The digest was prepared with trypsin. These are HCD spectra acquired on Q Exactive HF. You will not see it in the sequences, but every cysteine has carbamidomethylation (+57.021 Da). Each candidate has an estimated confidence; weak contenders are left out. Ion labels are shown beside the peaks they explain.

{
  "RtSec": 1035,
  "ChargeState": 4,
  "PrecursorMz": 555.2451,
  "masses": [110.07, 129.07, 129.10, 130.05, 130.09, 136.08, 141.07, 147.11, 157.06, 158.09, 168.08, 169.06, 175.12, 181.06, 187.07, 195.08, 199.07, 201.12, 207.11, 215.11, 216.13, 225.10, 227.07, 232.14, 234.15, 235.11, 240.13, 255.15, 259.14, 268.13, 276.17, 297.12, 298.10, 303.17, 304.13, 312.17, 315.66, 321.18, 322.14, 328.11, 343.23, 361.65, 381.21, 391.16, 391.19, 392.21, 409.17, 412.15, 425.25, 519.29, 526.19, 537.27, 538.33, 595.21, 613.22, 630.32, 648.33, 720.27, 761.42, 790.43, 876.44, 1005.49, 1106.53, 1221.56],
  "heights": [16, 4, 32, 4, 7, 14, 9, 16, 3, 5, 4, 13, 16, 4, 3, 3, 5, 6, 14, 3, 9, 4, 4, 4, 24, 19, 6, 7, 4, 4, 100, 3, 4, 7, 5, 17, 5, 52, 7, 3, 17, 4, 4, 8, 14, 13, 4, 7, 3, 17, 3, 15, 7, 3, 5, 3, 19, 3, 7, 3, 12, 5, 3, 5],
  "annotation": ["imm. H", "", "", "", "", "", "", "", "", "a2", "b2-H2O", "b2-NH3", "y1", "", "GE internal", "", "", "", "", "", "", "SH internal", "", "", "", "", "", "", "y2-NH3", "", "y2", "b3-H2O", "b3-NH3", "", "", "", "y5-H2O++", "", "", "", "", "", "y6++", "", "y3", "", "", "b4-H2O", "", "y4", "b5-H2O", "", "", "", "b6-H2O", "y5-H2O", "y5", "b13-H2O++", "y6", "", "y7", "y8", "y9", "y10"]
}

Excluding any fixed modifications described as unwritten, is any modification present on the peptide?
None to report.

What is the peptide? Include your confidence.
QGEDNSHTQDTEDLEKDTR
Est. probability: 99%

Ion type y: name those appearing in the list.
y1, y2, y3, y4, y5, y6, y7, y8, y9 and y10.

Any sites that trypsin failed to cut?
Count: 1. Location: after K16.

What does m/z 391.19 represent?
For m/z 391.19, the assignment is y3: the last 3 residues (DTR), charge 1+.

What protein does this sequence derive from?
Protein LYRIC (Mtdh, Q80WJ7), residues 449 to 467.